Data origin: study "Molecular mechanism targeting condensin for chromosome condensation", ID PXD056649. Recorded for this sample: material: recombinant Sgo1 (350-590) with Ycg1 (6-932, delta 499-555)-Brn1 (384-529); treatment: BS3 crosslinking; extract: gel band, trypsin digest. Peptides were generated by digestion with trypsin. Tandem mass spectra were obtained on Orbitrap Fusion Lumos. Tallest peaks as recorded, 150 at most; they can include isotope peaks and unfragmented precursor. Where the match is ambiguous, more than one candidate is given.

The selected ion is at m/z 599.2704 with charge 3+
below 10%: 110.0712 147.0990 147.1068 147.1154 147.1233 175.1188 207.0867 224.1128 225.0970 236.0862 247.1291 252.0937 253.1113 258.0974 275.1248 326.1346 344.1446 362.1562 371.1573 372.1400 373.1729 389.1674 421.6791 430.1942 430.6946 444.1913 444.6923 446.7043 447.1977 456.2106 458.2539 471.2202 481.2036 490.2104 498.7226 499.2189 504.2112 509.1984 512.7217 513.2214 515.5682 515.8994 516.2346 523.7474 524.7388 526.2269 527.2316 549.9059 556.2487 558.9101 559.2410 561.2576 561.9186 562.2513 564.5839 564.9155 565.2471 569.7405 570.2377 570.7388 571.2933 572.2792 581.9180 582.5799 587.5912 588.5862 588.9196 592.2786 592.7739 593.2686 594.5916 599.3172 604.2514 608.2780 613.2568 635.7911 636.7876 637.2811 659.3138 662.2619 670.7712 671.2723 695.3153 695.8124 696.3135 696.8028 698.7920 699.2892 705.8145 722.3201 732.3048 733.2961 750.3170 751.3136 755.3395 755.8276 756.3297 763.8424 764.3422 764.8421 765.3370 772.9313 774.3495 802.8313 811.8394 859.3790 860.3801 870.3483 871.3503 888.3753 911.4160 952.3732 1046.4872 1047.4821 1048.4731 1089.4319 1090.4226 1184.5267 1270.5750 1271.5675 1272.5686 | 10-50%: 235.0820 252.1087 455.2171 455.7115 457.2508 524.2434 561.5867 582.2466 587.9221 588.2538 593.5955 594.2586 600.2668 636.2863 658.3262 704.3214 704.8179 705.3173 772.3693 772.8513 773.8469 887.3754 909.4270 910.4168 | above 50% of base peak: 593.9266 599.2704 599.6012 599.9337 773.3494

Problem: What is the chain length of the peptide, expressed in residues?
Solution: The peptide has 15 residues.

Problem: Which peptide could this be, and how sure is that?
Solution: NHHHSHHHNSNGPQR - very high

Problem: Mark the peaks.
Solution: 175.1188 is y1, 457.2508 is y4, 571.2933 is y5, 658.3262 is y6, 772.3693 is y7, 909.4270 is y8, 455.2171 is y8 2+, 1046.4872 is y9, 523.7474 is y9 2+, 592.2786 is y10 2+, 1270.5750 is y11, 635.7911 is y11 2+, 704.3214 is y12 2+, 772.8513 is y13 2+, 515.5682 is y13 3+, 561.2576 is y14 3+, 252.1087 is b2, 389.1674 is b3, 526.2269 is b4, 613.2568 is b5, 750.3170 is b6, 887.3754 is b7, 444.1913 is b7 2+, 512.7217 is b8 2+, 569.7405 is b9 2+, 698.7920 is b12 2+, 755.3395 is y7-NH3, 446.7043 is y8-NH3 2+, 695.3153 is y12-H2O 2+, 695.8124 is y12-NH3 2+, 763.8424 is y13-H2O 2+, 764.3422 is y13-NH3 2+, 235.0820 is b2-NH3, 371.1573 is b3-H2O, 372.1400 is b3-NH3, 509.1984 is b4-NH3, 732.3048 is b6-H2O, 733.2961 is b6-NH3, 870.3483 is b7-NH3, 504.2112 is b8-NH3 2+, 604.2514 is b10-H2O 2+, 802.8313 is b14-NH3 2+, 224.1128 is a2, 722.3201 is a6, 859.3790 is a7, 593.2686 is precursor-H2O 3+, 593.5955 is precursor-NH3 3+, 599.2704 is precursor 3+, 207.0867 is internal-HS-H2O, 225.0970 is internal-HS, 247.1291 is internal-HH-CO, 275.1248 is internal-HH, 344.1446 is internal-HHS-H2O, 362.1562 is internal-HHS, 499.2189 is internal-HHHS, 110.0712 is Imm-H, 236.0862 is b2-NH3 isotope, 253.1113 is b2 isotope, 444.6923 is b7 2+ isotope, 458.2539 is y4 isotope, 513.2214 is b8 2+ isotope, 515.8994 is y13 3+ isotope, 516.2346 is y13 3+ 2nd isotope, 527.2316 is b4 isotope, 561.5867 is y14 3+ isotope, 561.9186 is y14 3+ 2nd isotope, 562.2513 is y14 3+ 3rd isotope, 570.2377 is b9 2+ isotope, 570.7388 is b9 2+ 2nd isotope, 593.9266 is precursor-NH3 3+ isotope, 594.2586 is precursor-NH3 3+ 2nd isotope, 594.5916 is precursor-NH3 3+ 3rd isotope, 599.6012 is precursor 3+ isotope, 599.9337 is precursor 3+ 2nd isotope, 600.2668 is precursor 3+ 3rd isotope, 696.3135 is y12-NH3 2+ isotope, 699.2892 is b12 2+ isotope, 704.8179 is y12 2+ isotope, 705.3173 is y12 2+ 2nd isotope, 705.8145 is y12 2+ 3rd isotope, 751.3136 is b6 isotope, 764.8421 is y13-NH3 2+ isotope, 765.3370 is y13-NH3 2+ 2nd isotope, 860.3801 is a7 isotope, 871.3503 is b7-NH3 isotope, 888.3753 is b7 isotope, 1047.4821 is y9 isotope, 1271.5675 is y11 isotope, 1272.5686 is y11 2nd isotope